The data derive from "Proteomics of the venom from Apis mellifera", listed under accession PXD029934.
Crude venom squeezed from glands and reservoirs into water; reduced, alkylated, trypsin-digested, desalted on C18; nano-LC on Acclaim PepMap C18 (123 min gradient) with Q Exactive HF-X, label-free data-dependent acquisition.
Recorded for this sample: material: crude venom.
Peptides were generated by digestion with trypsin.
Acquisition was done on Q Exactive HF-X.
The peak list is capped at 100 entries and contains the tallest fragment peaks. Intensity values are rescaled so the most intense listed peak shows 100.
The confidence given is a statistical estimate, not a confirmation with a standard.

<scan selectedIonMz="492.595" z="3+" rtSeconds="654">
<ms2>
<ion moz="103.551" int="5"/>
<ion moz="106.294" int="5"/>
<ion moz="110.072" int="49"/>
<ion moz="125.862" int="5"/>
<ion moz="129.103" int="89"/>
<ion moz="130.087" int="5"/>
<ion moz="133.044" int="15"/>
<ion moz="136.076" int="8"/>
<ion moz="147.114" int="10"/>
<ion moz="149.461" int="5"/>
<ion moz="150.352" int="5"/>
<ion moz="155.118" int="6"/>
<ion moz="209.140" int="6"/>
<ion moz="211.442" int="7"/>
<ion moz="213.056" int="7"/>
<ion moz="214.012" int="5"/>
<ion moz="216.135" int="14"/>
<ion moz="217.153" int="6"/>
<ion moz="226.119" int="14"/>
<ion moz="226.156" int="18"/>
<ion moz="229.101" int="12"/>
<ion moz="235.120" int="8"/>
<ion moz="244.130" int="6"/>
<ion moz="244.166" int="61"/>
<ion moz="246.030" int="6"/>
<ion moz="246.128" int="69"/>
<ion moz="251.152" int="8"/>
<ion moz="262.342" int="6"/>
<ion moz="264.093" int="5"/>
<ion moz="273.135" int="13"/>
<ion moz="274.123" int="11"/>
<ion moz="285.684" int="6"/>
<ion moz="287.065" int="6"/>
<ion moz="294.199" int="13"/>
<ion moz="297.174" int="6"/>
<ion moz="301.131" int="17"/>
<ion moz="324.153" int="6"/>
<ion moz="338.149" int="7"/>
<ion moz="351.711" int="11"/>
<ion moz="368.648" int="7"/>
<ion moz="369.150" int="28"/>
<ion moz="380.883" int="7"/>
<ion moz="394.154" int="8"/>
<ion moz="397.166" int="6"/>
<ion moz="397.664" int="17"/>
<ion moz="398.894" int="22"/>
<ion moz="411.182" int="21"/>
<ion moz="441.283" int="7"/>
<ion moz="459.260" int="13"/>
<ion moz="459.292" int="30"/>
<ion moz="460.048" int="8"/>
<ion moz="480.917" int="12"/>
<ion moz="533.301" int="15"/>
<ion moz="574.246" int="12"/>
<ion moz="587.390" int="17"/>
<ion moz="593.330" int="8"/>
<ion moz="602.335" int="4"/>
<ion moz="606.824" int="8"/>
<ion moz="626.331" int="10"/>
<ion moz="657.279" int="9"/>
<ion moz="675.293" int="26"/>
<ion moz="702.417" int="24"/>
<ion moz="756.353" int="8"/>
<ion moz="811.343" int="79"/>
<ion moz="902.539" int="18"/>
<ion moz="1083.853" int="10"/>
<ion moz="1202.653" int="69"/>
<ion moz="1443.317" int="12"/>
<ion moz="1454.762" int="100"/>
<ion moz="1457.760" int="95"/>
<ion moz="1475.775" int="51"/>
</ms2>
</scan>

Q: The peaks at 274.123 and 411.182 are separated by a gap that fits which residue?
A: The difference is 137.059, which corresponds to histidine (H), residue mass 137.059.

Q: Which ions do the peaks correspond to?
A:
- 147.114: y1
- 244.166: y2
- 459.292: y4
- 587.390: y5
- 294.199: y5++
- 702.417: y6
- 351.711: y6++
- 902.539: y8
- 533.301: y9++
- 1202.653: y10
- 274.123: b2
- 411.182: b3
- 574.246: b4
- 675.293: b5
- 338.149: b5++
- 129.103: y1-H2O
- 130.087: y1-NH3
- 226.156: y2-H2O
- 441.283: y4-H2O
- 285.684: y5-NH3++
- 657.279: b5-H2O
- 756.353: b6-H2O
- 133.044: a1
- 246.128: a2
- 1475.775: precursor
- 459.260: internal DKSK
- 110.072: immonium H
- 136.076: immonium Y

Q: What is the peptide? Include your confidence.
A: C[+57.0215]LHYTVDKSKPK (99%)

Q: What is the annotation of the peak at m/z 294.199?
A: What appears at m/z 294.199 is y5++, namely the last 5 residues (KSKPK), charge 2+.

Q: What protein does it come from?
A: Phospholipase A2 (P00630), residues 146 to 157; number of other genes with the same peptide: 1.